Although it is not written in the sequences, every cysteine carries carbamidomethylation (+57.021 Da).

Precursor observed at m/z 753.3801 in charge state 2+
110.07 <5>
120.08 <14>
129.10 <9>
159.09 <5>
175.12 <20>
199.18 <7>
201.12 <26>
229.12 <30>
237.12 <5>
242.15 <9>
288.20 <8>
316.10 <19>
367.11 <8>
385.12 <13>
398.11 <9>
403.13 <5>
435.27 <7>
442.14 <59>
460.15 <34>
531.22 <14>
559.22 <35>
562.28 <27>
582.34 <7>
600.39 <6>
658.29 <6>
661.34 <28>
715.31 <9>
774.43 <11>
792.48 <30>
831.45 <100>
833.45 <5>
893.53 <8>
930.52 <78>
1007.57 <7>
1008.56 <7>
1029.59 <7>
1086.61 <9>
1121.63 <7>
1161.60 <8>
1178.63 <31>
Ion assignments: {"y1": 175.12, "y2": 288.20, "y4": 562.28, "y5": 661.34, "y6": 774.43, "y7": 831.45, "y8": 930.52, "y9": 1029.59, "y10": 1086.61}
Candidate peptides:
1. CATSGVVGLVNCLR, very strong, 99%
PTMs: only the fixed ones
Elemental formula: C61H108N20O20S2
Precursor mass error: -2.2 ppm
Matched intensity: 39%
Cleavages seen: 9 of 13
Species: Homo sapiens
Another precursor seems to contribute: DLVGNNTPIFFIR, charge 2, m/z 753.41; its peaks: b2 229.12, y3 435.27, y4 582.34, y6 792.48, y8 1007.57, y10 1178.63

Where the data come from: The sample under study is from Homo sapiens. Sample details: run type: fraction series; strain: Hep3B; material: cells; health: hepatocellular carcinoma; method: Q Exactive, data-dependent LC-MS/MS; fraction: fraction 15. The technique used to fragment the peptides was HCD.